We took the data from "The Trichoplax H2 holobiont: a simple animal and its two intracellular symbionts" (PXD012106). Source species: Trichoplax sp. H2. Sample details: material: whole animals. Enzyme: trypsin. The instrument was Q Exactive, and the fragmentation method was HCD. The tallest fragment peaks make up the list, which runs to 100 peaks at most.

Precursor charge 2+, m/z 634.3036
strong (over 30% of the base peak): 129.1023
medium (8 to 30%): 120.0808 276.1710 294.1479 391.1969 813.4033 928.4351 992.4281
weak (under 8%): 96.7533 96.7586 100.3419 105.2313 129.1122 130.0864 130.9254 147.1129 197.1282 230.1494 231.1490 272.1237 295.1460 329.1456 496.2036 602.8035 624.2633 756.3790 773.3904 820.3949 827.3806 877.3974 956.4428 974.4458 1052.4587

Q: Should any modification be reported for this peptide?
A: Yes. Present: oxidation on M10.

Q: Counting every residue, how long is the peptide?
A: Its length is 11 residues.

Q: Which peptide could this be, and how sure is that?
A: FKDGPVQSDM[Oxidation]K - 99%

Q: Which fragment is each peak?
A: 120.0808: immonium F, 129.1023: y1-H2O, 130.0864: y1-NH3, 147.1129: y1, 230.1494: y2-CH4SO, 276.1710: b2, 294.1479: y2, 391.1969: b3, 496.2036: y4, 624.2633: y5, 813.4033: y8-CH4SO, 820.3949: y7, 877.3974: y8, 928.4351: y9-CH4SO, 956.4428: b9-H2O, 974.4458: b9, 992.4281: y9

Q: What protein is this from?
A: Heat shock cognate protein 70 (TRIADDRAFT_38294, B3S8M5, Trichoplax adhaerens), residues 78 to 88 (not unique: other genes encoding it, 1).

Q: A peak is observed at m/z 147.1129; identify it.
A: m/z 147.1129 is due to y1, that is, the last residue (K), charge 1+.

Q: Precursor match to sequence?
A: The calculated value is m/z 634.3030, and the resulting error is +1.0 ppm.